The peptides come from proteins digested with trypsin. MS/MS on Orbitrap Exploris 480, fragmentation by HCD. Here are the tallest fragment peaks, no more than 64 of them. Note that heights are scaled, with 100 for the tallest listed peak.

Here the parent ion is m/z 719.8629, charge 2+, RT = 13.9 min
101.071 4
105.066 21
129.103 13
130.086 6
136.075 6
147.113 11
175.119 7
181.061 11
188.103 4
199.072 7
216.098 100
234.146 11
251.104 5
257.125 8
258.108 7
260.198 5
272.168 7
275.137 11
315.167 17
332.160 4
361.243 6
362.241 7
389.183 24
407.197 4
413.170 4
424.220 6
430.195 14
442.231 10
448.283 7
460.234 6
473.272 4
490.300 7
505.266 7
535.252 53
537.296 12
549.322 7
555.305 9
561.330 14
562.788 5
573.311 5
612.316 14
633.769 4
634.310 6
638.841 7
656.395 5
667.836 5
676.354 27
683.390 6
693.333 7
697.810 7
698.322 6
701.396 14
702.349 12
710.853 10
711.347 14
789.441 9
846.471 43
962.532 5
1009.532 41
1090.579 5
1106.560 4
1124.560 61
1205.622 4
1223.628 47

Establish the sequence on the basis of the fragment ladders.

The neutral mass calculated from the precursor m/z 719.8629 and charge 2+ is 1437.711 Da.

y ions, from the C-terminus, starting at water plus a proton (19.018):
y1 147.113: +128.095 = K
y2 234.146: +87.033 = S
y3 362.241: +128.095 = K
y4 490.300: +128.059 = Q
y5 561.330: +71.030 = A
y6 676.354: +115.024 = D
y7 789.441: +113.087 = L/I
y8 846.471: +57.030 = G
y9 1009.532: +163.061 = Y
y10 1124.560: +115.028 = D
y11 1223.628: +99.068 = V
Subtracting the last y ion from MH+: 215.09 = a gap consistent with N + T, or Q + S

b-ion ladder, read starting at the N-terminus, from a single proton (1.007):
b2 216.098: +215.091 = a gap consistent with N + T, or Q + S
b3 315.167: +99.069 = V
b4 430.195: +115.028 = D

Result: {215.091}VDYGLDAQKSK, incomplete where a mass is shown. Mass does not tell L from I, so L stands for either.

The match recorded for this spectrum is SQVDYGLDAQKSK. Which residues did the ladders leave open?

SQ weighs 215.091, for the gap of 215.091.
Total: 1437.710 Da calculated, 1437.711 Da from the precursor.

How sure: 99%
Peak assignments: 101.071 -> imm(Q); 129.103 -> y1-H2O; 130.086 -> y1-NH3; 136.075 -> imm(Y); 147.113 -> y1; 188.103 -> a2; 199.072 -> b2-NH3; 216.098 -> b2; 234.146 -> y2; 315.167 -> b3; 362.241 -> y3; 413.170 -> b4-NH3; 430.195 -> b4; 473.272 -> y4-NH3; 490.300 -> y4; 505.266 -> y9(2+); 561.330 -> y5; 562.788 -> y10(2+); 612.316 -> y11(2+); 667.836 -> y12-NH3(2+); 676.354 -> y6; 710.853 -> p-H2O(2+); 711.347 -> p-NH3(2+); 789.441 -> y7; 846.471 -> y8; 1009.532 -> y9; 1106.560 -> y10-H2O; 1124.560 -> y10; 1205.622 -> y11-H2O; 1223.628 -> y11